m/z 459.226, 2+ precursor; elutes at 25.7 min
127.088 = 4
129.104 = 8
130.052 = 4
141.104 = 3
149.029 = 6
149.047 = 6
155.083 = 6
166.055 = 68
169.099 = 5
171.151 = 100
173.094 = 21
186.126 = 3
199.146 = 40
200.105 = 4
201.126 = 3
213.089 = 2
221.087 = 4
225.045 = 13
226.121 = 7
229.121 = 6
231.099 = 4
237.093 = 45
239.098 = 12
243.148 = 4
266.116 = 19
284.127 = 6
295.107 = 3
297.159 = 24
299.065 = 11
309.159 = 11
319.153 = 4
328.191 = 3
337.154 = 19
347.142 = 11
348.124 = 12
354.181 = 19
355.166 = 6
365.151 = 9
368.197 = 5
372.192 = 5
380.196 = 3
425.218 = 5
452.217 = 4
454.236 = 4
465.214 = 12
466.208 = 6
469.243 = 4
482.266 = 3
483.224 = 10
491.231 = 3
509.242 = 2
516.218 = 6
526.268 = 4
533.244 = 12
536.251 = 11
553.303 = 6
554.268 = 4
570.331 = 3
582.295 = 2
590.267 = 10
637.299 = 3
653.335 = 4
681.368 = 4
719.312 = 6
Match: VVEGPAQAM[+15.9949]
Match probability: 99%
Could also be: none in contention
Mods: oxidation on M9 | Formula: C38H64N10O14S | Calculated mass: 916.4324 Da | Matched intensity: 72% | Bonds covered: 7 of 8 | From protein: Apolipoprotein L2 (APOL2, Q9BQE5) | Position in protein: 260-268 | Protein's organism: Homo sapiens
Peaks accounted for: 171.151 [a2] | 166.055 [y1] | 237.093 [y2] | 199.146 [b2] | 297.159 [int(PAQ)] | 173.094 [y2-CH4SO] | 354.181 [int(GPAQ)] | 266.116 [int(EGP-H2O)] | 348.124 [y3-NH3] | 533.244 [y5] | 347.142 [y3-H2O] | 590.267 [y6] | 365.151 [y3] | 226.121 [int(GPA)] | 553.303 [b6] | 155.083 [int(GP)] | 284.127 [int(EGP)] | 719.312 [y7] | 229.121 [int(VE)] | 355.166 [int(EGPA)] | 516.218 [y5-NH3] | 368.197 [int(PAQA)] | 372.192 [y4-CH4SO] | 169.099 [int(PA)] | 681.368 [b7] | 469.243 [y5-CH4SO] | 526.268 [y6-CH4SO] | 127.088 [int(GP-CO)] | 200.105 [int(AQ)] | 482.266 [b5] | 201.126 [int(VE-CO)] | 328.191 [b3] | 141.104 [int(PA-CO)]

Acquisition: This one is from Homo sapiens. Note that fragmentation was by HCD.